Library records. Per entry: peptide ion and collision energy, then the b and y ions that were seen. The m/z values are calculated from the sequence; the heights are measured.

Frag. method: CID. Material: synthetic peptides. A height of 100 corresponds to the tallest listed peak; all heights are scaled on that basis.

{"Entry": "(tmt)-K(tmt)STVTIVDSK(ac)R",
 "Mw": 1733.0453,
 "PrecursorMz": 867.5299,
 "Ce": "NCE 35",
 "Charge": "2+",
 "x": [345.224, 430.745, 432.257, 488.316, 530.803, 544.858, 547.283, 574.320, 587.428, 594.392, 646.352, 651.905, 674.460, 695.421, 759.436, 775.508, 780.474, 860.484, 874.576, 959.552, 975.624, 1060.600, 1088.708, 1147.632, 1187.776, 1302.803, 1389.835, 1559.941],
 "y": [5, 2, 86, 11, 5, 13, 7, 5, 26, 8, 7, 27, 10, 5, 12, 11, 13, 9, 8, 7, 12, 12, 14, 27, 20, 100, 10, 14],
 "assignment": ["y2", "y7^2", "y3", "b5^2", "y9^2", "b6^2", "y4", "y10^2", "b1", "b7^2", "y5", "b8^2", "b2", "b9^2", "y6", "b3", "b10^2", "y7", "b4", "y8", "b5", "y9", "b6", "y10", "b7", "b8", "b9", "b10"]}

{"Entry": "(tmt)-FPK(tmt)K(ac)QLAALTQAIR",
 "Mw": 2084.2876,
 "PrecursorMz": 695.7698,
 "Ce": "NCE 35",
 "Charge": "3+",
 "x": [359.240, 377.239, 416.278, 474.291, 487.299, 501.331, 565.360, 588.346, 621.902, 657.421, 701.430, 749.482, 772.468, 800.005, 806.509, 843.505, 855.035, 864.035, 899.553, 956.589, 1084.647, 1254.753],
 "y": [2, 21, 3, 2, 5, 8, 17, 7, 18, 34, 3, 15, 14, 6, 4, 18, 100, 11, 21, 26, 5, 3],
 "assignment": ["y3", "b1", "b3^2", "b2", "y4", "b4^2", "b5^2", "y5", "b6^2", "b7^2", "y6", "b9^2", "y7", "b10^2", "y12^2", "y8", "y13^2", "b11^2", "b12^2", "y9", "y10", "y11"]}

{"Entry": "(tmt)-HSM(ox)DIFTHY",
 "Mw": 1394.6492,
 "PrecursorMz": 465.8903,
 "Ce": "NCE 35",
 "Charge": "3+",
 "x": [182.081, 184.118, 227.634, 284.132, 301.152, 319.140, 340.674, 358.665, 367.229, 415.207, 420.188, 454.261, 471.705, 488.742, 515.221, 539.265, 567.256, 601.297, 607.795, 680.340, 716.323, 795.367, 829.408, 976.476, 1077.524],
 "y": [6, 3, 6, 1, 13, 18, 3, 100, 33, 37, 12, 21, 1, 17, 13, 17, 65, 3, 18, 14, 13, 26, 5, 1, 3],
 "assignment": ["y1", "b1^2", "b2^2", "y4^2", "b3^2", "y2", "y5^2", "b4^2", "b1", "b5^2", "y3", "b2", "y7^2", "b6^2", "y8^2", "b7^2", "y4", "b3", "b8^2", "y5", "b4", "y6", "b5", "b6", "b7"]}

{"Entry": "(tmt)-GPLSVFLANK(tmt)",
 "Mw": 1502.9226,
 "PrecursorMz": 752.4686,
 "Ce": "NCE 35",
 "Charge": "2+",
 "x": [287.192, 376.276, 384.244, 490.319, 497.328, 560.850, 561.356, 584.361, 609.376, 674.440, 683.429, 821.508, 830.497, 920.577, 943.581, 1007.609, 1014.619, 1120.693, 1128.661, 1217.745],
 "y": [17, 28, 4, 42, 25, 5, 64, 69, 3, 59, 53, 100, 57, 41, 63, 42, 40, 5, 23, 36],
 "assignment": ["b1", "y1", "b2", "y2", "b3", "y8^2", "y3", "b4", "y9^2", "y4", "b5", "y5", "b6", "y6", "b7", "y7", "b8", "y8", "b9", "y9"]}

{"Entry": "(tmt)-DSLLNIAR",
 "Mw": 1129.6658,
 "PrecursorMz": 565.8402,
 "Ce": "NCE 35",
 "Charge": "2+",
 "x": [175.119, 246.156, 345.197, 359.240, 432.229, 473.283, 545.313, 586.367, 658.397, 699.451, 772.440, 786.483, 885.524, 956.561],
 "y": [18, 3, 32, 4, 14, 9, 38, 13, 36, 13, 100, 65, 46, 47],
 "assignment": ["y1", "y2", "b1", "y3", "b2", "y4", "b3", "y5", "b4", "y6", "b5", "y7", "b6", "b7"]}

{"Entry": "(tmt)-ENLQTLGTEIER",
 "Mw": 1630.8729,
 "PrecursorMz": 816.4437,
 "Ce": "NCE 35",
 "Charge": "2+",
 "x": [304.162, 352.682, 359.213, 417.246, 473.256, 523.777, 546.288, 580.320, 586.340, 637.341, 647.336, 704.357, 714.398, 918.489, 928.530, 985.552, 1046.548, 1086.599, 1159.632, 1215.642, 1273.675, 1328.726, 1457.769],
 "y": [5, 1, 32, 26, 47, 4, 8, 2, 30, 2, 19, 41, 100, 78, 51, 25, 34, 14, 26, 43, 46, 11, 37],
 "assignment": ["y2", "y6^2", "b1", "y3", "b2", "y9^2", "y4", "y10^2", "b3", "y11^2", "y5", "y6", "b4", "y8", "b6", "b7", "y9", "b8", "y10", "b9", "y11", "b10", "b11"]}

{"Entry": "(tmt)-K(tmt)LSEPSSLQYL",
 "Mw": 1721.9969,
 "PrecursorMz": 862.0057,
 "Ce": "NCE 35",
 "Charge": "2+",
 "x": [550.839, 587.428, 594.355, 650.897, 700.512, 714.927, 787.544, 796.458, 807.425, 916.587, 1100.672, 1187.704, 1300.788, 1428.846],
 "y": [2, 3, 9, 14, 9, 100, 4, 53, 10, 16, 2, 2, 7, 2],
 "assignment": ["b6^2", "b1", "b7^2", "b8^2", "b2", "b9^2", "b3", "b10^2", "y7", "b4", "b6", "b7", "b8", "b9"]}

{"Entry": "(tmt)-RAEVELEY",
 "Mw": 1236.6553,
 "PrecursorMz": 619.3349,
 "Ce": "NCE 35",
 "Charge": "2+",
 "x": [182.081, 343.213, 386.271, 407.735, 457.308, 464.277, 528.798, 586.351, 685.419, 814.462, 927.546, 1056.589],
 "y": [1, 2, 1, 27, 2, 23, 100, 8, 2, 9, 9, 7],
 "assignment": ["y1", "b4^2", "b1", "b5^2", "b2", "b6^2", "b7^2", "b3", "b4", "b5", "b6", "b7"]}

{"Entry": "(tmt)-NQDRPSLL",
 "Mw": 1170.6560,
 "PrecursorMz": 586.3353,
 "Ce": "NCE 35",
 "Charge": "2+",
 "x": [245.186, 372.204, 429.271, 464.246, 520.788, 743.400],
 "y": [2, 100, 20, 7, 12, 40],
 "assignment": ["y2", "b4^2", "y4", "b6^2", "b7^2", "b4"]}